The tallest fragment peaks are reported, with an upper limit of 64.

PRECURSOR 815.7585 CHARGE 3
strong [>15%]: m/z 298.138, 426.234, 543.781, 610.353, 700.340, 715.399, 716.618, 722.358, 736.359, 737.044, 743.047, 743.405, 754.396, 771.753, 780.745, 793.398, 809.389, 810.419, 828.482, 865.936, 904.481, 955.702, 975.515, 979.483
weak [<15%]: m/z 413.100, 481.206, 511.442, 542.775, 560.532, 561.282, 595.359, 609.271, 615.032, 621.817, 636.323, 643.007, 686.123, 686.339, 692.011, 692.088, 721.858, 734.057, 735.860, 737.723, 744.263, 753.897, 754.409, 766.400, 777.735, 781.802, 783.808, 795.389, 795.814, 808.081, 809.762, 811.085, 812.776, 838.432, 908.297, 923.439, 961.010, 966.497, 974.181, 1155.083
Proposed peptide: HSQQQLAKYWEAFLPEAKAIS (prob. 90%)
Modified residues: none; Theoretical neutral mass: 2444.2488 Da; Mass error: +2.0 ppm; Share of listed intensity explained: 37%; From protein: Sorting nexin-1 (Snx1, Q9WV80); Protein positions: 502-522; Species: Mus musculus; Order not shown by the fragments: H1-Q5, K8-Y9, W10-E11, P15-S21
Annotated peaks:
- y7, 715.399
- y8, 828.482
- b5, 609.271
- b6, 722.358
- b7, 793.398
- b9 2+, 542.775
- b11 2+, 700.340
- b12 2+, 735.860
- b13 2+, 809.389
- b14 2+, 865.936
- prec-H2O 3+, 809.762
- int PEA, 298.138
- int PEAK, 426.234
- int PEAKAI, 610.353
- b12 2+ isotope, 736.359

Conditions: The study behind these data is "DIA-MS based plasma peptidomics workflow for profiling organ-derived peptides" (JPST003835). Sample source (organism): Mus musculus. Conditions of this sample: material: kidney; extract: endogenous peptide extract. These peptides were analyzed without prior protease digestion. The peptides were measured on timsTOF HT.